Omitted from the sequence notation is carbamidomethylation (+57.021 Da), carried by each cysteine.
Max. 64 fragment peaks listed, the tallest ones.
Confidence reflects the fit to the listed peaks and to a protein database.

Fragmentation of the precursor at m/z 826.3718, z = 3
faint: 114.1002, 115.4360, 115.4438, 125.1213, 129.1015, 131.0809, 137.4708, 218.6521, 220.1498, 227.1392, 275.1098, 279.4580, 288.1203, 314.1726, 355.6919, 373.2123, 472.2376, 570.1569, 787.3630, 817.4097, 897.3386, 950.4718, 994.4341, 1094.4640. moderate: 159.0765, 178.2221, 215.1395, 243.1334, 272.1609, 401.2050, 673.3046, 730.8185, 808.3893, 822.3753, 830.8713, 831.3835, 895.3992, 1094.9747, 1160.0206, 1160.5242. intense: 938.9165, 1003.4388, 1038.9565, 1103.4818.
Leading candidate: SALEAESESLDSYTADSDSTSRR - 99%
Molecular formula: C98H157N29O46 | Theoretical neutral mass: 2476.0837 Da | Explained intensity: 83% | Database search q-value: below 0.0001 | From protein: Synaptotagmin-like protein 4 (Sytl4, Q9R0Q1) | Location: 194-216 | Species: Mus musculus | Observed mass: 2476.094 Da
Peak annotations:
1038.96 → y19++
1003.44 → y18++
938.92 → y17++
1103.48 → y20++
830.87 → y15++
1160.52 → y21++ 13C
895.40 → y16++
243.13 → int. LE
272.16 → b3
673.30 → y12++
1094.97 → y20-NH3++
401.21 → b4
1160.02 → y21++
730.82 → y13++
159.08 → b2
215.14 → int. LE-CO
808.39 → y7
1094.46 → y20-H2O++
787.36 → y14++
288.12 → int. AES
472.24 → b5
994.43 → y18-H2O++
373.21 → a4
314.17 → int. ALE
131.08 → a2

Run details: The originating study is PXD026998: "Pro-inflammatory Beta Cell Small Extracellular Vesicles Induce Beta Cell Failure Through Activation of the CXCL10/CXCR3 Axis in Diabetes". Sample: Mus musculus. The study examines how small extracellular vesicles released by pancreatic beta cells exposed to pro-inflammatory cytokines affect beta-cell function and islet inflammation. Proteomics compared small EVs from cytokine-treated and untreated MIN6 mouse beta cells. Pelleted small EVs lysed in 2% SDS, BCA quantified, trypsin digested overnight; nanoLC-MS/MS on Orbitrap Fusion Lumos in data-dependent mode; MaxQuant/Andromeda search against mouse SwissProt, label-free with match between runs. The sample: strain: MIN6; material: small extracellular vesicles from beta cells. Digestion enzyme: trypsin. Run on Orbitrap Fusion Lumos, fragmented with HCD.